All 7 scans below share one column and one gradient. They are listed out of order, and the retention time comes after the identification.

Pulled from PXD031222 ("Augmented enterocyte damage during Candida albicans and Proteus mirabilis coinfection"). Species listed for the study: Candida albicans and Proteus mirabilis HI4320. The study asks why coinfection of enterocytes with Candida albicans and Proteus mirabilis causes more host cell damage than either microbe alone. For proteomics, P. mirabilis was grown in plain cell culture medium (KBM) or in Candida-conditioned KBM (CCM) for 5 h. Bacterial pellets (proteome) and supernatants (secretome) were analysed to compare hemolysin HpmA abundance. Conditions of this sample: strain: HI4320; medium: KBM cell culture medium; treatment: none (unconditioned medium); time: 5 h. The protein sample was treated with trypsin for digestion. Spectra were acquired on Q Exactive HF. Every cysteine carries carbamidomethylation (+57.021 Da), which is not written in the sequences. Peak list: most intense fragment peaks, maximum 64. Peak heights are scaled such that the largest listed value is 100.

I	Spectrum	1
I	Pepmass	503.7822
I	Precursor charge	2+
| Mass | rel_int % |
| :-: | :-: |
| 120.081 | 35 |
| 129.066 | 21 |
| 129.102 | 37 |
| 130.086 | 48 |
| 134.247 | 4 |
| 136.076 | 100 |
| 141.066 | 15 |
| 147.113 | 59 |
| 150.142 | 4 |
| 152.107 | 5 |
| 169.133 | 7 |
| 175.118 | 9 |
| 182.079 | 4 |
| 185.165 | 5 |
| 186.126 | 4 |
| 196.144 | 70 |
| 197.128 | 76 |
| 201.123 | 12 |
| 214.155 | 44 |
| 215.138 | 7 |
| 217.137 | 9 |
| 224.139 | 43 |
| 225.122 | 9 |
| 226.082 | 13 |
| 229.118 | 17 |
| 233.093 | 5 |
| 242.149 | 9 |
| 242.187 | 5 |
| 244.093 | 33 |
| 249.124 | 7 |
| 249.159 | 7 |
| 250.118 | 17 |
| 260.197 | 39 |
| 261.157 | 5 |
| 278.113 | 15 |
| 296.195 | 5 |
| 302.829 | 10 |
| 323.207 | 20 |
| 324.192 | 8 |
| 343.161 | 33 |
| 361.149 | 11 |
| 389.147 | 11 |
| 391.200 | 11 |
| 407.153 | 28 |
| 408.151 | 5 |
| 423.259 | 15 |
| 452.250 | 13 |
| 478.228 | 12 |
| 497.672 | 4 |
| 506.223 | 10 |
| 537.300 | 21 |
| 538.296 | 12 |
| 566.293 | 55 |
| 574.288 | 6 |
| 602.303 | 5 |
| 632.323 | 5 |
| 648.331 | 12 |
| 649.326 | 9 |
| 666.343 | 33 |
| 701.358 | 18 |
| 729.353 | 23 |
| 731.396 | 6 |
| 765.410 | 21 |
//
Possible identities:
1. QLVENYLK (very high)
Ion assignments: 147.11 (y1 +K); 260.20 (y2 +L); 423.26 (y3 +Y); 537.30 (y4 +N); 666.34 (y5 +E); 765.41 (y6 +V); 242.15 (b2 +QL); 129.10 (y1-H2O); 130.09 (y1-NH3); 242.19 (y2-H2O); 648.33 (y5-H2O); 224.14 (b2-H2O); 225.12 (b2-NH3); 323.21 (b3-H2O); 324.19 (b3-NH3); 452.25 (b4-H2O); 566.29 (b5-H2O); 729.35 (b6-H2O); 214.16 (a2); 201.12 (VE-CO internal); 226.08 (EN-H2O internal); 229.12 (VE internal); 244.09 (EN internal); 250.12 (NY-CO internal); 278.11 (NY internal); 343.16 (VEN internal); 389.15 (ENY-H2O internal); 391.20 (NYL internal); 407.15 (ENY internal); 506.22 (VENY internal); 136.08 (immonium Y)
tR = 47.8 min

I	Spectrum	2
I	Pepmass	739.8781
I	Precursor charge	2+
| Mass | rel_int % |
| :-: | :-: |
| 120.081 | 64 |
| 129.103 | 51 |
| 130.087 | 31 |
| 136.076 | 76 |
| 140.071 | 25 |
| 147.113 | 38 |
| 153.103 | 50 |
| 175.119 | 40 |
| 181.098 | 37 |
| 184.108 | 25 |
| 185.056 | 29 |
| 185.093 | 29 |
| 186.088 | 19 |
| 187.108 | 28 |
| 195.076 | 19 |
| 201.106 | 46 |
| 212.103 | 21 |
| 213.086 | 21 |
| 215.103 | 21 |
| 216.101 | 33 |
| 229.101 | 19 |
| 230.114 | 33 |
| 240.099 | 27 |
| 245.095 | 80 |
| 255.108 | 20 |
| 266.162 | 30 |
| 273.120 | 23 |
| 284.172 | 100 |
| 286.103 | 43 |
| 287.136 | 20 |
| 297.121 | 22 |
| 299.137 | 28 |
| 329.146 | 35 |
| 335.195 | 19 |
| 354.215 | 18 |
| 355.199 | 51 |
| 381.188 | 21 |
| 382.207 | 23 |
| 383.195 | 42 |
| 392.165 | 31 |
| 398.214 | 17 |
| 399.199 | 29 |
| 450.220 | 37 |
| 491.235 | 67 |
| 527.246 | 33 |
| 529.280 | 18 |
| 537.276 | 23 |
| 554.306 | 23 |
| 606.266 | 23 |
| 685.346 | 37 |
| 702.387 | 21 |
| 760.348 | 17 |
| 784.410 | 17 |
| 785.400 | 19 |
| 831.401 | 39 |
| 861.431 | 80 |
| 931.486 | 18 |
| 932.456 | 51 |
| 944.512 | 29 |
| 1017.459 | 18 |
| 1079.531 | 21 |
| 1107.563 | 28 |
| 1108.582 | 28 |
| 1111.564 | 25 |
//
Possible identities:
1. QTGLFAPSNIDTSK (very high)
Ion assignments: 147.11 (y1 +K); 335.20 (y3 +TS); 450.22 (y4 +D); 861.43 (y8); 1079.53 (y10 +FA); 230.11 (b2 +QT); 287.14 (b3 +G); 129.10 (y1-H2O); 130.09 (y1-NH3); 212.10 (b2-H2O); 213.09 (b2-NH3); 382.21 (b4-H2O); 383.20 (b4-NH3); 529.28 (b5-H2O); 299.14 (PSN internal); 527.25 (PSNID internal); 120.08 (immonium F)
Likely also present: DSTPM(ox)FVMGVNHK/2 at m/z 739.84, with 284.17 (y2); 398.21 (y3); 554.31 (y5); 685.35 (y6); 784.41 (y7); 931.49 (y8)
tR = 64.4 min

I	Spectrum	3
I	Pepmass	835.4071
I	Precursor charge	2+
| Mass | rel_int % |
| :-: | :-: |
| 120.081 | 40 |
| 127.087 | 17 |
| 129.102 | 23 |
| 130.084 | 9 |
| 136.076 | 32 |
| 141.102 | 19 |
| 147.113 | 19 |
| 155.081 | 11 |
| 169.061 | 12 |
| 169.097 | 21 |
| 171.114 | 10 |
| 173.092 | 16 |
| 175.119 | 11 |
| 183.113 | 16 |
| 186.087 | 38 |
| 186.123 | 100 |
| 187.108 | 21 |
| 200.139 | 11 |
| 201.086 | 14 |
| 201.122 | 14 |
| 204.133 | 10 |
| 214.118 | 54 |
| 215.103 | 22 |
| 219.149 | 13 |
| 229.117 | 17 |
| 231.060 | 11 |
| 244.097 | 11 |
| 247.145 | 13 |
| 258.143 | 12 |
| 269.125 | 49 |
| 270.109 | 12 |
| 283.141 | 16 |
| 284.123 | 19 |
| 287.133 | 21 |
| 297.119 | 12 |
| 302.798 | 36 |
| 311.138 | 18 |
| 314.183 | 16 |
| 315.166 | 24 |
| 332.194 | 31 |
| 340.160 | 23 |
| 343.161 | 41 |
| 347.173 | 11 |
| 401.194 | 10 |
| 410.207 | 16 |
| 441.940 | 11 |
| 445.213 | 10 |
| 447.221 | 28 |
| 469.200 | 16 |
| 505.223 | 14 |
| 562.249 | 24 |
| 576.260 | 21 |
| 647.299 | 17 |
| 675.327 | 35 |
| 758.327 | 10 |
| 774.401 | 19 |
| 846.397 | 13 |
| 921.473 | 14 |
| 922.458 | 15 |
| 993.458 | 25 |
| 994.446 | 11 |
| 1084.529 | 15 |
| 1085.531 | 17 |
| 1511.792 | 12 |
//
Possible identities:
1. ANTAEVYFVLDDQGK (very high)
Ion assignments: 147.11 (y1 +K); 204.13 (y2 +G); 332.19 (y3 +Q); 447.22 (y4 +D); 562.25 (y5 +D); 675.33 (y6 +L); 774.40 (y7 +V); 921.47 (y8 +F); 1084.53 (y9 +Y); 186.09 (b2 +AN); 287.13 (b3 +T); 129.10 (y1-H2O); 130.08 (y1-NH3); 186.12 (y2-H2O); 187.11 (y2-NH3); 314.18 (y3-H2O); 315.17 (y3-NH3); 169.06 (b2-NH3); 269.13 (b3-H2O); 270.11 (b3-NH3); 340.16 (b4-H2O); 469.20 (b5-H2O); 410.21 (VYF internal); 120.08 (immonium F); 136.08 (immonium Y); 1085.53 (y9 iso1)
tR = 110.2 min

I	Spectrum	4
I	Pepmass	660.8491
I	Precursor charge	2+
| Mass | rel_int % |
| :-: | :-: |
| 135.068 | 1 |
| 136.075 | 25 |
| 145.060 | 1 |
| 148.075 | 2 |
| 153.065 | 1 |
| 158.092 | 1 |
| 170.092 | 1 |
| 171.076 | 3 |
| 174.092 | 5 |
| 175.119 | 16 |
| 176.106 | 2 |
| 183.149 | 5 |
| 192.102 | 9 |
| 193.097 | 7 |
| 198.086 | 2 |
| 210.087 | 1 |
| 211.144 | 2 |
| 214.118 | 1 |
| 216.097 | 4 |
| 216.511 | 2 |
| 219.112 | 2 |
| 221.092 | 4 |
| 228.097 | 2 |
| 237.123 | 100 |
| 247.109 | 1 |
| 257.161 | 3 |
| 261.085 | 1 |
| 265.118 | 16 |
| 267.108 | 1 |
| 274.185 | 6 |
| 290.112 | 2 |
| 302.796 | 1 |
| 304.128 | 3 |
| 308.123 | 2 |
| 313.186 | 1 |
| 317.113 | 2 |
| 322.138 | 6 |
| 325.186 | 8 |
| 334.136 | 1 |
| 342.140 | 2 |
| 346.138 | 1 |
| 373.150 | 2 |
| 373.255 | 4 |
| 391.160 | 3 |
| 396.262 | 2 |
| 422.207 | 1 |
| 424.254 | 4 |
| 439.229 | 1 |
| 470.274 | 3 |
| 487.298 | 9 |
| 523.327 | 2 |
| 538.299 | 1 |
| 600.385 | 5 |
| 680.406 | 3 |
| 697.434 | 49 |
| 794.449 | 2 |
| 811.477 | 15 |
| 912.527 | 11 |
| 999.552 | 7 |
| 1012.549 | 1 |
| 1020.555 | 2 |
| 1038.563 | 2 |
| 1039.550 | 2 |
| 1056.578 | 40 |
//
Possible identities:
1. TYGSTNPINVVR (very high)
Ion assignments: 175.12 (y1 +R); 274.19 (y2 +V); 373.26 (y3 +V); 487.30 (y4 +N); 600.39 (y5 +I); 697.43 (y6 +P); 811.48 (y7 +N); 912.53 (y8 +T); 999.55 (y9 +S); 1056.58 (y10 +G); 265.12 (b2 +TY); 322.14 (b3 +G); 158.09 (y1-NH3); 257.16 (y2-NH3); 470.27 (y4-NH3); 680.41 (y6-NH3); 794.45 (y7-NH3); 1038.56 (y10-H2O); 1039.55 (y10-NH3); 247.11 (b2-H2O); 304.13 (b3-H2O); 391.16 (b4-H2O); 237.12 (a2); 145.06 (GS internal); 183.15 (PI-CO internal); 193.10 (YG-CO internal); 198.09 (TN-H2O internal); 211.14 (PI internal); 214.12 (NV internal); 216.10 (TN internal); 221.09 (YG internal); 290.11 (YGS-H2O internal); 308.12 (YGS internal); 313.19 (NVV internal); 325.19 (NPI internal); 424.25 (PINV internal); 439.23 (NPIN internal); 523.33 (PINVV internal); 136.08 (immonium Y)
tR = 50.4 min

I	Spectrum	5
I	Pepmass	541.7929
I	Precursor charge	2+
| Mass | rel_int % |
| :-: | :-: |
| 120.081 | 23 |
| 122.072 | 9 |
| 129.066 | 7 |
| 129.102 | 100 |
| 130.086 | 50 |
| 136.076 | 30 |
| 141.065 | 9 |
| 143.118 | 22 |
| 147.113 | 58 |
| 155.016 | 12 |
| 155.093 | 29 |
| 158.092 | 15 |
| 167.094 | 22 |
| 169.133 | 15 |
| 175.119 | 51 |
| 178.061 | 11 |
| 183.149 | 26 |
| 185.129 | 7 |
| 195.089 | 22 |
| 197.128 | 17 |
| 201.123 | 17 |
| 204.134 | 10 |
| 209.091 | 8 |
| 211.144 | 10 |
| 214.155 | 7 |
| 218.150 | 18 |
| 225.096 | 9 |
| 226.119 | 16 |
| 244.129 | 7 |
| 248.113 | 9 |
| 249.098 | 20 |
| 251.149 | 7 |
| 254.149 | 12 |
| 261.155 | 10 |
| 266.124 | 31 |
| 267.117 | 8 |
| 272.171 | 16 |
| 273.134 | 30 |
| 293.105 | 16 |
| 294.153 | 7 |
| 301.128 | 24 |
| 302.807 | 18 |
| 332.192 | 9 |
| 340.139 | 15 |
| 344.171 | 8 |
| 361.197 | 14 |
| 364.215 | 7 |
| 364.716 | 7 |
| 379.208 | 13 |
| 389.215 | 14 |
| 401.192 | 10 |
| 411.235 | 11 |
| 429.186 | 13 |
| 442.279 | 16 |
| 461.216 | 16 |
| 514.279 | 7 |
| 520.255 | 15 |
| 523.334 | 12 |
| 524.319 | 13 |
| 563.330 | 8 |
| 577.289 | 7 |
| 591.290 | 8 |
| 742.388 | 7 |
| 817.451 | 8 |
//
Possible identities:
1. HQLLAMGNAK (very high)
Ion assignments: 147.11 (y1 +K); 218.15 (y2 +A); 332.19 (y3 +N); 389.22 (y4 +G); 520.26 (y5 +M); 591.29 (y6 +A); 817.45 (y8 +LL); 266.12 (b2 +HQ); 379.21 (b3 +L); 563.33 (b5 +LA); 129.10 (y1-H2O); 130.09 (y1-NH3); 201.12 (y2-NH3); 248.11 (b2-H2O); 249.10 (b2-NH3); 361.20 (b3-H2O)
tR = 23.8 min

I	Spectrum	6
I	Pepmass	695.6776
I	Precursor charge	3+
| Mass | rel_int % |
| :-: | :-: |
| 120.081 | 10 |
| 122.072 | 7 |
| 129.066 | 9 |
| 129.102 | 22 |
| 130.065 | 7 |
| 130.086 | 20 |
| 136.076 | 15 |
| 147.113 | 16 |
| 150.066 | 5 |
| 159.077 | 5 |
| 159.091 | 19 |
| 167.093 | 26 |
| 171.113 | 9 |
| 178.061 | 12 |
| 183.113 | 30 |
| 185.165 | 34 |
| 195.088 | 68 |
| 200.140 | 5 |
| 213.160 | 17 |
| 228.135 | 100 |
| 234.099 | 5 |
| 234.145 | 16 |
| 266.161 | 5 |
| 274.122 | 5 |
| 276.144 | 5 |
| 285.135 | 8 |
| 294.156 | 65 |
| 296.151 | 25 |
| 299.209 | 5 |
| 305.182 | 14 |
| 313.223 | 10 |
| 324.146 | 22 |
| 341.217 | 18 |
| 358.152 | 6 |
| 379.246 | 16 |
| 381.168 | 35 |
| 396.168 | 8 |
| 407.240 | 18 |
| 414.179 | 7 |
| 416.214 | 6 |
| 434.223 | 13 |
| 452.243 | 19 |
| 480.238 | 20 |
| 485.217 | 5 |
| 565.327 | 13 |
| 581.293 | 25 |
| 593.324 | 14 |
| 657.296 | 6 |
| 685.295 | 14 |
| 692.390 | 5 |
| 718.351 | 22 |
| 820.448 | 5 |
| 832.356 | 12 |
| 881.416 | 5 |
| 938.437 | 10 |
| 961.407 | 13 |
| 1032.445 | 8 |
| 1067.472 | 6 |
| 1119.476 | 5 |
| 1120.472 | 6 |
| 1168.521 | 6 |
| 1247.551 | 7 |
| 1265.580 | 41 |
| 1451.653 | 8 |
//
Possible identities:
1. GAVIVGHWPTEGYHFEASK (very high)
Ion assignments: 147.11 (y1 +K); 234.15 (y2 +S); 305.18 (y3 +A); 434.22 (y4 +E); 581.29 (y5 +F); 718.35 (y6 +H); 881.42 (y7 +Y); 938.44 (y8 +G); 1067.47 (y9 +E); 1168.52 (y10 +T); 1265.58 (y11 +P); 1451.65 (y12 +W); 129.07 (b2 +GA); 228.14 (b3 +V); 341.22 (b4 +I); 820.45 (b8); 129.10 (y1-H2O); 130.09 (y1-NH3); 416.21 (y4-H2O); 200.14 (a3); 313.22 (a4); 294.16 (VGH internal); 358.15 (GYH internal); 381.17 (GHW internal); 396.17 (HFE-H2O internal); 407.24 (IVGH internal); 414.18 (HFE internal); 480.24 (VGHW internal); 485.22 (HFEA internal); 685.30 (PTEGYH internal); 120.08 (immonium F); 136.08 (immonium Y); 159.09 (immonium W)
tR = 84.0 min

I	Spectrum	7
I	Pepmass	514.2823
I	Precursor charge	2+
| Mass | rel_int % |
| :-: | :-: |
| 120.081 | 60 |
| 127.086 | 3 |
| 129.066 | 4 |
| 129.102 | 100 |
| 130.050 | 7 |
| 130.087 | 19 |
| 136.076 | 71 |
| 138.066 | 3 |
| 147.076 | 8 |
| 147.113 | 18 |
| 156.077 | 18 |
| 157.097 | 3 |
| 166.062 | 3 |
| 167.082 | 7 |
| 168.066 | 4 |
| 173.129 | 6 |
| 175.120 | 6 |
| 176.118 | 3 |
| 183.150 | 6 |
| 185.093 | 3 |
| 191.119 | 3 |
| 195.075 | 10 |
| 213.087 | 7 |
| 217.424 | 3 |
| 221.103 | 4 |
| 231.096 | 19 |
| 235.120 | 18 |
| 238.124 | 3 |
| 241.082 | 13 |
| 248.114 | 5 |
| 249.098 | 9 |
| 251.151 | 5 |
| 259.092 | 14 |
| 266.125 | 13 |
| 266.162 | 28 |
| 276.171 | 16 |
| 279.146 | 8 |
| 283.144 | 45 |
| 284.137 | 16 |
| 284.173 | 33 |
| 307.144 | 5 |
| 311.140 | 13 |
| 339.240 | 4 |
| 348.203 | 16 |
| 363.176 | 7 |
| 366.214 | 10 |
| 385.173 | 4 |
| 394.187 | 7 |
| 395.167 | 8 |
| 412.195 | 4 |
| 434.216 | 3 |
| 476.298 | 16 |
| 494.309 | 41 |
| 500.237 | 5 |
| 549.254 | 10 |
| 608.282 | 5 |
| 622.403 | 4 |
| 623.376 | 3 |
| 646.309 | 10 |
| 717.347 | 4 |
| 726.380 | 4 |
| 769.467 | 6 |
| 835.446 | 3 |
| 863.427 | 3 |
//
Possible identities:
1. EEFKPIHK (very high)
Ion assignments: 147.11 (y1 +K); 284.17 (y2 +H); 494.31 (y4 +PI); 622.40 (y5 +K); 769.47 (y6 +F); 259.09 (b2 +EE); 129.10 (y1-H2O); 130.09 (y1-NH3); 266.16 (y2-H2O); 476.30 (y4-H2O); 241.08 (b2-H2O); 726.38 (b6-H2O); 231.10 (a2); 339.24 (KPI internal); 348.20 (PIH internal); 120.08 (immonium F)
tR = 18.6 min